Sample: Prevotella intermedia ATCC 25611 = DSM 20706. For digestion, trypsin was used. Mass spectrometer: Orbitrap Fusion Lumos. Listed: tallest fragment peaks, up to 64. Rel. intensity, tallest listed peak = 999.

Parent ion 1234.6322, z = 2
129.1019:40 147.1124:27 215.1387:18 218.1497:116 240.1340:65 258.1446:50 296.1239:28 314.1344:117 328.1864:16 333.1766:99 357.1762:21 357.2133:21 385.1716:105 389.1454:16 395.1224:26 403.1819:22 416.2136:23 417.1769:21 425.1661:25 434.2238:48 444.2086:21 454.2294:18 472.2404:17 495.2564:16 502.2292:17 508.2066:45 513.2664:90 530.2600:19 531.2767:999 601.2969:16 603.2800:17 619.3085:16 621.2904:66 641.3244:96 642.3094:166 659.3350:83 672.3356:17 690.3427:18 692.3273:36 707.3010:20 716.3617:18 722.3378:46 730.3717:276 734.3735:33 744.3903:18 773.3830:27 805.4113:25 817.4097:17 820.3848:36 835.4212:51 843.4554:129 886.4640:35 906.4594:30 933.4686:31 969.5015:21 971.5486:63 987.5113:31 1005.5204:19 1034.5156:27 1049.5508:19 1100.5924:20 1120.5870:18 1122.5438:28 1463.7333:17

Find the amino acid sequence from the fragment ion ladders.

Taking the precursor at m/z 1234.6322 with its charge of 2+, we get a neutral mass of 2467.250 Da.

y series, C-terminal end first, starting from the mass of water plus a proton (19.018):
y1 147.1124: +128.0946 = K
y2 218.1497: +71.0373 = A
y3 333.1766: +115.0269 = D
y4 434.2238: +101.0472 = T
y5 531.2767: +97.0529 = P
y6 659.3350: +128.0583 = Q
y7 730.3717: +71.0367 = A
y8 843.4554: +113.0837 = L/I
y9 971.5486: +128.0932 = K
y10 1122.5438: +150.9952 = C(+47.98)
y 1463.7333: +341.1895 = a stretch of undetermined residues
From: last y ion; to: whole peptide (MH+); difference: 1004.52 = a stretch of undetermined residues

b series | from N-terminus | start H+ (1.007):
b 258.1446: +257.1373 = perhaps E + K, or R + T (order unknown)
b 357.2133: +99.0687 = V
b 472.2404: +115.0271 = D
b 619.3085: +147.0681 = F
b 690.3427: +71.0342 = A
b 1005.5204: +315.1777 = a stretch of undetermined residues

Together the steps give {257.1373}VDFA{315.1777}{341.1895}C[Trioxidation]KLAQPTDAK, with each open stretch written as its mass. L stands for leucine or isoleucine, which have the same mass.

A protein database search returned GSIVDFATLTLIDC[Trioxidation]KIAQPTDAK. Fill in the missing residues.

257.1373: GSI, 257.138 by calculation
315.1777: TLT, 315.179 by calculation
341.1895: LID, 341.195 by calculation
Total: 2467.252 Da calculated, 2467.250 Da from the precursor.

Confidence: 90%
Peak assignments: 147.11 = y1 | 218.15 = y2 | 333.18 = y3 | 434.22 = y4 | 531.28 = y5 | 659.34 = y6 | 730.37 = y7 | 843.46 = y8 | 971.55 = y9 | 1122.54 = y10 | 1463.73 = y13 | 258.14 = b3 | 357.21 = b4 | 472.24 = b5 | 619.31 = b6 | 690.34 = b7 | 1005.52 = b10 | 969.50 = b18(2+) | 129.10 = y1-H2O | 416.21 = y4-H2O | 513.27 = y5-H2O | 641.32 = y6-H2O | 642.31 = y6-NH3 | 240.13 = b3-H2O | 454.23 = b5-H2O | 601.30 = b6-H2O | 672.34 = b7-H2O | 773.38 = b8-H2O | 886.46 = b9-H2O | 987.51 = b10-H2O | 1100.59 = b11-H2O | 215.14 = internal-TL | 296.12 = internal-PTD-H2O | 314.13 = internal-PTD | 328.19 = internal-IVD | 385.17 = internal-PTDA | 395.12 = internal-DC[Trioxidation]K | 508.21 = internal-IDC[Trioxidation]K